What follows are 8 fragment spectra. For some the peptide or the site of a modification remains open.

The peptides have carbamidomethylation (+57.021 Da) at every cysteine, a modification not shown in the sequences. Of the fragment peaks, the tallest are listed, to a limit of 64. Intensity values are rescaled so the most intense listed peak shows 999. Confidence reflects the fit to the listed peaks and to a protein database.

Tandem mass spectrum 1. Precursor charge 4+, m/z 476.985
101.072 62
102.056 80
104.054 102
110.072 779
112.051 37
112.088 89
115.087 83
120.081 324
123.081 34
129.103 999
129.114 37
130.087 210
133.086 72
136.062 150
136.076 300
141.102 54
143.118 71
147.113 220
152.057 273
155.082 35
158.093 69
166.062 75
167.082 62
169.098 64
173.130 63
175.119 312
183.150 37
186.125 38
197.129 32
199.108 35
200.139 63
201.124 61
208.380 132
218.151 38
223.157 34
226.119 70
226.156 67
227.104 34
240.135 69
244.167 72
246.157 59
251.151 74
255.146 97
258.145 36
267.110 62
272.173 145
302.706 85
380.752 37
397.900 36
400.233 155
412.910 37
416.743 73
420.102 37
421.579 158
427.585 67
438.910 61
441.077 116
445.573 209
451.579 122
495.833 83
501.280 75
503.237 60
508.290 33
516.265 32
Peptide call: IHGKLT(+79.97)PEKVDEEMAK [60%]
Marked peaks:
101.072 62 unknown
102.056 80 immonium E
104.054 102 immonium M
110.072 779 immonium H
112.051 37 unknown
112.088 89 unknown
115.087 83 unknown
120.081 324 unknown
123.081 34 unknown
129.103 999 y_1-H2O
129.114 37 unknown
130.087 210 y_1-NH3
133.086 72 unknown
136.062 150 unknown
136.076 300 unknown
141.102 54 unknown
143.118 71 unknown
147.113 220 y_1
152.057 273 unknown
155.082 35 unknown
158.093 69 unknown
166.062 75 unknown
167.082 62 unknown
169.098 64 unknown
173.130 63 unknown
175.119 312 unknown
183.150 37 unknown
186.125 38 unknown
197.129 32 unknown
199.108 35 unknown
200.139 63 y_2-H2O
201.124 61 y_2-NH3
208.380 132 unknown
218.151 38 y_2
223.157 34 a_2
226.119 70 unknown
226.156 67 unknown
227.104 34 unknown
240.135 69 unknown
244.167 72 unknown
246.157 59 unknown
251.151 74 b_2
255.146 97 unknown
258.145 36 unknown
267.110 62 unknown
272.173 145 unknown
302.706 85 unknown
380.752 37 unknown
397.900 36 unknown
400.233 155 unknown
412.910 37 unknown
416.743 73 unknown
420.102 37 unknown
421.579 158 unknown
427.585 67 unknown
438.910 61 unknown
441.077 116 unknown
445.573 209 unknown
451.579 122 unknown
495.833 83 unknown
501.280 75 unknown
503.237 60 unknown
508.290 33 unknown
516.265 32 unknown

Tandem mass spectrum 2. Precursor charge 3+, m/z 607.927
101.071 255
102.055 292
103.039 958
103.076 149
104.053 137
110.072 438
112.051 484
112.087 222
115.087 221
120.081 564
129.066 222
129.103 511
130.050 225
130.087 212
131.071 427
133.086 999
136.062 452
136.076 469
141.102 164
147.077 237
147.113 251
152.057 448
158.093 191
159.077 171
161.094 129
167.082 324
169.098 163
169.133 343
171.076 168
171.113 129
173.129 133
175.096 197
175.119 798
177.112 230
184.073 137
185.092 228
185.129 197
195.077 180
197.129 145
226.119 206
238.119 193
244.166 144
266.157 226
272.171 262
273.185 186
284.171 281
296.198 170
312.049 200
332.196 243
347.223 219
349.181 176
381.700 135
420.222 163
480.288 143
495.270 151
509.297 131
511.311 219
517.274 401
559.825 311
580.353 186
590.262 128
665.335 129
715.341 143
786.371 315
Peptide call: AGESYFSPVAES(+79.97)PASSR [85%]
Marked peaks:
101.071 255 a_2
102.055 292 immonium E
103.039 958 unknown
103.076 149 unknown
104.053 137 unknown
110.072 438 unknown
112.051 484 unknown
112.087 222 immonium R-NH3
115.087 221 unknown
120.081 564 immonium F
129.066 222 b_2
129.103 511 unknown
130.050 225 unknown
130.087 212 unknown
131.071 427 unknown
133.086 999 unknown
136.062 452 unknown
136.076 469 immonium Y
141.102 164 unknown
147.077 237 unknown
147.113 251 unknown
152.057 448 unknown
158.093 191 y_1-NH3
159.077 171 unknown
161.094 129 unknown
167.082 324 unknown
169.098 163 unknown
169.133 343 unknown
171.076 168 unknown
171.113 129 unknown
173.129 133 unknown
175.096 197 y_3(2+)
175.119 798 y_1
177.112 230 unknown
184.073 137 unknown
185.092 228 unknown
185.129 197 unknown
195.077 180 unknown
197.129 145 unknown
226.119 206 unknown
238.119 193 unknown
244.166 144 unknown
266.157 226 unknown
272.171 262 unknown
273.185 186 unknown
284.171 281 unknown
296.198 170 unknown
312.049 200 unknown
332.196 243 unknown
347.223 219 unknown
349.181 176 y_3
381.700 135 unknown
420.222 163 y_4
480.288 143 unknown
495.270 151 unknown
509.297 131 unknown
511.311 219 unknown
517.274 401 y_5
559.825 311 unknown
580.353 186 unknown
590.262 128 unknown
665.335 129 unknown
715.341 143 y_7-H3PO4
786.371 315 y_8-H3PO4

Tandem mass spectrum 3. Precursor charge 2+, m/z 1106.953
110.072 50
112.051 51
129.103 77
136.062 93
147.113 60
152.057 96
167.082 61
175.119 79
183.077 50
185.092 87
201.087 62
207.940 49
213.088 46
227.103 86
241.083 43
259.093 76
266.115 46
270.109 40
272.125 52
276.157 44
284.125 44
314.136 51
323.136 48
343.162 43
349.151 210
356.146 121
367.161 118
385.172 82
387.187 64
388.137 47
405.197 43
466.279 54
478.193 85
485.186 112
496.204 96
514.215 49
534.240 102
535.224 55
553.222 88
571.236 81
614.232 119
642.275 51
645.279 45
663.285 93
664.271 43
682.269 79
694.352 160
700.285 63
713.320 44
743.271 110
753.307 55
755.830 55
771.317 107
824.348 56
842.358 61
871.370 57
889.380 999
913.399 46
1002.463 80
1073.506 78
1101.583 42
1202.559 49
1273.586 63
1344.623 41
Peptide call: EAT(+79.97)TEGEAAAEAIPEEEEEK [55%]; EATT(+79.97)EGEAAAEAIPEEEEEK [45%]
The site of the modification is ambiguous.
Marked peaks (top candidate):
110.072 50 unknown
112.051 51 unknown
129.103 77 y_1-H2O
136.062 93 unknown
147.113 60 y_1
152.057 96 unknown
167.082 61 unknown
175.119 79 unknown
183.077 50 b_2-H2O
185.092 87 unknown
201.087 62 b_2
207.940 49 unknown
213.088 46 unknown
227.103 86 internal PE
241.083 43 internal EE-H2O
259.093 76 internal EE
266.115 46 unknown
270.109 40 unknown
272.125 52 internal EAA
276.157 44 y_2
284.125 44 b_3-H3PO4
314.136 51 unknown
323.136 48 unknown
343.162 43 internal EAAA
349.151 210 unknown
356.146 121 internal PEE
367.161 118 unknown
385.172 82 b_4-H3PO4
387.187 64 y_3-H2O
388.137 47 internal EEE
405.197 43 y_3
466.279 54 unknown
478.193 85 unknown
485.186 112 internal PEEE
496.204 96 unknown
514.215 49 b_5-H3PO4
534.240 102 y_4
535.224 55 unknown
553.222 88 unknown
571.236 81 b_6-H3PO4
614.232 119 internal PEEEE
642.275 51 unknown
645.279 45 y_5-H2O
663.285 93 y_5
664.271 43 unknown
682.269 79 unknown
694.352 160 unknown
700.285 63 b_7-H3PO4
713.320 44 unknown
743.271 110 internal PEEEEE
753.307 55 unknown
755.830 55 unknown
771.317 107 b_8-H3PO4
824.348 56 unknown
842.358 61 b_9-H3PO4
871.370 57 y_7-H2O
889.380 999 y_7
913.399 46 b_10-H3PO4
1002.463 80 y_8
1073.506 78 y_9
1101.583 42 unknown
1202.559 49 y_10
1273.586 63 y_11
1344.623 41 y_12

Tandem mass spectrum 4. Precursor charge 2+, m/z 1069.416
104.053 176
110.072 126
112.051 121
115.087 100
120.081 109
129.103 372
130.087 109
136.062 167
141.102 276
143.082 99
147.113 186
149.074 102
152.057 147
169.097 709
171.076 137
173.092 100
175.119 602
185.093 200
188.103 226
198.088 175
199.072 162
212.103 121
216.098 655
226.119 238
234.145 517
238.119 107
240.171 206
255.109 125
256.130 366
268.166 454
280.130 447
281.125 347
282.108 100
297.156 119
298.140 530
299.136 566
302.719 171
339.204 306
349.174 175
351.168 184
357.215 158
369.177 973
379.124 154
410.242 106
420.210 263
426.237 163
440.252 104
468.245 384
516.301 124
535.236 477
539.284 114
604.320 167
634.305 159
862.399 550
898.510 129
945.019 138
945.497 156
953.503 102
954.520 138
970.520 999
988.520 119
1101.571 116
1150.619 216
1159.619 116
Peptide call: NTTAGSEGFDDT(+79.97)PMVDADSK [65%]; NTT(+79.97)AGSEGFDDTPMVDADSK [15%]; NTTAGS(+79.97)EGFDDTPMVDADSK [10%]
The site of the modification is ambiguous.
Marked peaks (top candidate):
104.053 176 immonium M
110.072 126 unknown
112.051 121 unknown
115.087 100 unknown
120.081 109 immonium F
129.103 372 y_1-H2O
130.087 109 y_1-NH3
136.062 167 unknown
141.102 276 unknown
143.082 99 unknown
147.113 186 y_1
149.074 102 unknown
152.057 147 unknown
169.097 709 unknown
171.076 137 unknown
173.092 100 unknown
175.119 602 unknown
185.093 200 unknown
188.103 226 a_2
198.088 175 b_2-H2O
199.072 162 b_2-NH3
212.103 121 unknown
216.098 655 b_2
226.119 238 unknown
234.145 517 y_2
238.119 107 unknown
240.171 206 unknown
255.109 125 unknown
256.130 366 unknown
268.166 454 unknown
280.130 447 unknown
281.125 347 unknown
282.108 100 unknown
297.156 119 unknown
298.140 530 unknown
299.136 566 b_3-H2O
302.719 171 unknown
339.204 306 unknown
349.174 175 y_3
351.168 184 unknown
357.215 158 unknown
369.177 973 unknown
379.124 154 unknown
410.242 106 unknown
420.210 263 y_4
426.237 163 unknown
440.252 104 unknown
468.245 384 unknown
516.301 124 unknown
535.236 477 y_5
539.284 114 unknown
604.320 167 unknown
634.305 159 y_6
862.399 550 y_8
898.510 129 unknown
945.019 138 unknown
945.497 156 unknown
953.503 102 unknown
954.520 138 unknown
970.520 999 unknown
988.520 119 unknown
1101.571 116 unknown
1150.619 216 unknown
1159.619 116 unknown

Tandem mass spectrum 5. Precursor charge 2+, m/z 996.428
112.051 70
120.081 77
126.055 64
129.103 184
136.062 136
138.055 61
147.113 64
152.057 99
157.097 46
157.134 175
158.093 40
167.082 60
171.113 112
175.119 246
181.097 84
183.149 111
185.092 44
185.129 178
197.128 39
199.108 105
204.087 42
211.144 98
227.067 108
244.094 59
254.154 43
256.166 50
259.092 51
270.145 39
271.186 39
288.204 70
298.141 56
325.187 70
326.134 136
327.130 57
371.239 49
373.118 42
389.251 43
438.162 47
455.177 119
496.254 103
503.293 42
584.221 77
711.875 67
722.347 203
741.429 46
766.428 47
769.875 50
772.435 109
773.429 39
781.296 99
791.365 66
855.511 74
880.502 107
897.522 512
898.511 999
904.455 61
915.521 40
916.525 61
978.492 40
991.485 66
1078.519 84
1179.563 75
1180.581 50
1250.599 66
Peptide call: ALAGDSEATSSLS(+79.97)PESSFR [90%]
Marked peaks:
112.051 70 unknown
120.081 77 immonium F
126.055 64 unknown
129.103 184 unknown
136.062 136 unknown
138.055 61 unknown
147.113 64 unknown
152.057 99 unknown
157.097 46 unknown
157.134 175 a_2
158.093 40 y_1-NH3
167.082 60 unknown
171.113 112 unknown
175.119 246 y_1
181.097 84 unknown
183.149 111 unknown
185.092 44 unknown
185.129 178 b_2
197.128 39 unknown
199.108 105 unknown
204.087 42 unknown
211.144 98 unknown
227.067 108 unknown
244.094 59 internal AGD
254.154 43 unknown
256.166 50 b_3
259.092 51 unknown
270.145 39 unknown
271.186 39 unknown
288.204 70 unknown
298.141 56 unknown
325.187 70 unknown
326.134 136 unknown
327.130 57 unknown
371.239 49 unknown
373.118 42 unknown
389.251 43 unknown
438.162 47 unknown
455.177 119 unknown
496.254 103 y_4
503.293 42 unknown
584.221 77 unknown
711.875 67 unknown
722.347 203 y_6
741.429 46 unknown
766.428 47 unknown
769.875 50 unknown
772.435 109 unknown
773.429 39 unknown
781.296 99 unknown
791.365 66 y_7-H3PO4
855.511 74 unknown
880.502 107 unknown
897.522 512 unknown
898.511 999 unknown
904.455 61 y_8-H3PO4
915.521 40 unknown
916.525 61 unknown
978.492 40 unknown
991.485 66 y_9-H3PO4
1078.519 84 y_10-H3PO4
1179.563 75 y_11-H3PO4
1180.581 50 unknown
1250.599 66 y_12-H3PO4

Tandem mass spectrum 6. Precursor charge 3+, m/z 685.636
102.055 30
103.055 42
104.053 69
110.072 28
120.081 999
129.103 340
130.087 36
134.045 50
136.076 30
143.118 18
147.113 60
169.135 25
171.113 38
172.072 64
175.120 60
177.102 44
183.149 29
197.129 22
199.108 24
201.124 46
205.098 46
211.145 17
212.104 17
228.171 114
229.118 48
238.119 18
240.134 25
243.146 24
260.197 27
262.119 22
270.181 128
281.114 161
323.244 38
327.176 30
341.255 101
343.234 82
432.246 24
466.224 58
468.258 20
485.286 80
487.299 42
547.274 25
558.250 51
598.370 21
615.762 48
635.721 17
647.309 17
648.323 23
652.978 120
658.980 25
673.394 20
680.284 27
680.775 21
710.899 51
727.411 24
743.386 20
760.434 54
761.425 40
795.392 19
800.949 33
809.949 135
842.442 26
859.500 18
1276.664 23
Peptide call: NRRPEYDS(+79.97)DDELPGGVR [90%]
Marked peaks:
102.055 30 immonium E
103.055 42 unknown
104.053 69 unknown
110.072 28 unknown
120.081 999 unknown
129.103 340 unknown
130.087 36 unknown
134.045 50 unknown
136.076 30 immonium Y
143.118 18 unknown
147.113 60 unknown
169.135 25 unknown
171.113 38 unknown
172.072 64 unknown
175.120 60 y_1
177.102 44 unknown
183.149 29 unknown
197.129 22 unknown
199.108 24 unknown
201.124 46 unknown
205.098 46 unknown
211.145 17 unknown
212.104 17 unknown
228.171 114 unknown
229.118 48 unknown
238.119 18 unknown
240.134 25 unknown
243.146 24 y_5(2+)
260.197 27 unknown
262.119 22 unknown
270.181 128 unknown
281.114 161 unknown
323.244 38 unknown
327.176 30 b_5(2+)
341.255 101 unknown
343.234 82 unknown
432.246 24 unknown
466.224 58 b_7(2+)
468.258 20 y_5-NH3
485.286 80 y_5
487.299 42 unknown
547.274 25 unknown
558.250 51 b_9-H3PO4(2+)
598.370 21 y_6
615.762 48 b_10-H3PO4(2+)
635.721 17 unknown
647.309 17 unknown
648.323 23 unknown
652.978 120 p-H3PO4(3+)
658.980 25 unknown
673.394 20 unknown
680.284 27 b_11-H3PO4(2+)
680.775 21 unknown
710.899 51 unknown
727.411 24 y_7
743.386 20 unknown
760.434 54 unknown
761.425 40 unknown
795.392 19 unknown
800.949 33 unknown
809.949 135 unknown
842.442 26 y_8
859.500 18 unknown
1276.664 23 unknown

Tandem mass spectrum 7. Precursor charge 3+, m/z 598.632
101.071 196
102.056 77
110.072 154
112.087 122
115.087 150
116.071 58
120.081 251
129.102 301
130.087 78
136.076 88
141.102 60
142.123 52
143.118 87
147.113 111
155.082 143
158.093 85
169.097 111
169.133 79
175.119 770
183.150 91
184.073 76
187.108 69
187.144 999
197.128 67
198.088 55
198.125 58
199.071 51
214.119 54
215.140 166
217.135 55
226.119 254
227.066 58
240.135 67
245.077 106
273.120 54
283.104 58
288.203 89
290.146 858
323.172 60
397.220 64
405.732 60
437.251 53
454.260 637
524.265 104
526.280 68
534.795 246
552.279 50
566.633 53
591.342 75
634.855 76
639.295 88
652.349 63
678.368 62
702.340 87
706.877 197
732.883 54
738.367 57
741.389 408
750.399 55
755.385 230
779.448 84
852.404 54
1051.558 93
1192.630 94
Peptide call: TLS(+79.97)GSSLPIRPLSDDR [98%]
Marked peaks:
101.071 196 unknown
102.056 77 unknown
110.072 154 unknown
112.087 122 immonium R-NH3
115.087 150 unknown
116.071 58 unknown
120.081 251 unknown
129.102 301 unknown
130.087 78 unknown
136.076 88 unknown
141.102 60 unknown
142.123 52 unknown
143.118 87 unknown
147.113 111 unknown
155.082 143 unknown
158.093 85 y_1-NH3
169.097 111 unknown
169.133 79 unknown
175.119 770 y_1
183.150 91 unknown
184.073 76 unknown
187.108 69 unknown
187.144 999 a_2
197.128 67 b_2-H2O
198.088 55 unknown
198.125 58 unknown
199.071 51 unknown
214.119 54 unknown
215.140 166 b_2
217.135 55 unknown
226.119 254 unknown
227.066 58 unknown
240.135 67 unknown
245.077 106 unknown
273.120 54 y_2-NH3
283.104 58 unknown
288.203 89 unknown
290.146 858 y_2
323.172 60 unknown
397.220 64 unknown
405.732 60 unknown
437.251 53 unknown
454.260 637 unknown
524.265 104 unknown
526.280 68 y_9-NH3(2+)
534.795 246 y_9(2+)
552.279 50 unknown
566.633 53 unknown
591.342 75 y_10(2+)
634.855 76 y_11(2+)
639.295 88 unknown
652.349 63 unknown
678.368 62 y_12(2+)
702.340 87 y_6
706.877 197 y_13(2+)
732.883 54 unknown
738.367 57 unknown
741.389 408 y_14-H3PO4(2+)
750.399 55 unknown
755.385 230 unknown
779.448 84 unknown
852.404 54 unknown
1051.558 93 y_9-NH3
1192.630 94 unknown

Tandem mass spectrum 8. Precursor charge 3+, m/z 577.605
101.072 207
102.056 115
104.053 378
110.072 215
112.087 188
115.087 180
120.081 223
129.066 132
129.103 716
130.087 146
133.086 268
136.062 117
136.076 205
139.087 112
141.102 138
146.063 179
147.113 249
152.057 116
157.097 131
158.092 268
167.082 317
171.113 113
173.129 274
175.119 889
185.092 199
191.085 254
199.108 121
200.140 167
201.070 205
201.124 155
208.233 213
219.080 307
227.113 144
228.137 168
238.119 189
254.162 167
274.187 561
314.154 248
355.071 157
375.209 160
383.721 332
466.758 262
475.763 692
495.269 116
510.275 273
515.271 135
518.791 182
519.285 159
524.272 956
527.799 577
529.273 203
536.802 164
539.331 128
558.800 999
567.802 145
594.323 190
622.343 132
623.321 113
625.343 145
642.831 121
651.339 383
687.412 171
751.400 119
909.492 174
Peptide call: MSLNAPS(+79.97)PSPGPRPSR [85%]; MSLNAPSPS(+79.97)PGPRPSR [10%]
The site of the modification is ambiguous.
Marked peaks (top candidate):
101.072 207 unknown
102.056 115 unknown
104.053 378 immonium M
110.072 215 unknown
112.087 188 immonium R-NH3
115.087 180 unknown
120.081 223 unknown
129.066 132 unknown
129.103 716 unknown
130.087 146 unknown
133.086 268 unknown
136.062 117 unknown
136.076 205 unknown
139.087 112 unknown
141.102 138 unknown
146.063 179 unknown
147.113 249 unknown
152.057 116 unknown
157.097 131 unknown
158.092 268 y_1-NH3
167.082 317 unknown
171.113 113 unknown
173.129 274 unknown
175.119 889 y_1
185.092 199 unknown
191.085 254 a_2
199.108 121 unknown
200.140 167 unknown
201.070 205 b_2-H2O
201.124 155 unknown
208.233 213 unknown
219.080 307 b_2
227.113 144 unknown
228.137 168 unknown
238.119 189 unknown
254.162 167 unknown
274.187 561 unknown
314.154 248 b_3-H2O
355.071 157 unknown
375.209 160 y_7-NH3(2+)
383.721 332 y_7(2+)
466.758 262 y_9-H2O(2+)
475.763 692 y_9(2+)
495.269 116 unknown
510.275 273 y_10-H3PO4(2+)
515.271 135 unknown
518.791 182 unknown
519.285 159 unknown
524.272 956 unknown
527.799 577 unknown
529.273 203 unknown
536.802 164 unknown
539.331 128 unknown
558.800 999 y_11-H3PO4(2+)
567.802 145 unknown
594.323 190 y_12-H3PO4(2+)
622.343 132 unknown
623.321 113 unknown
625.343 145 unknown
642.831 121 unknown
651.339 383 y_13-H3PO4(2+)
687.412 171 unknown
751.400 119 y_15-H3PO4(2+)
909.492 174 unknown

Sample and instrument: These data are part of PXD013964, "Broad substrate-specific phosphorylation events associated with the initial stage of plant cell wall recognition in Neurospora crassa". Sample: Neurospora crassa. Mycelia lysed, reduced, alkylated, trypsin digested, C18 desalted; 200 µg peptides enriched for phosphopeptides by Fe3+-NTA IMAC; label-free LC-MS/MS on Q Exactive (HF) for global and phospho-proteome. Protease for the digest: trypsin.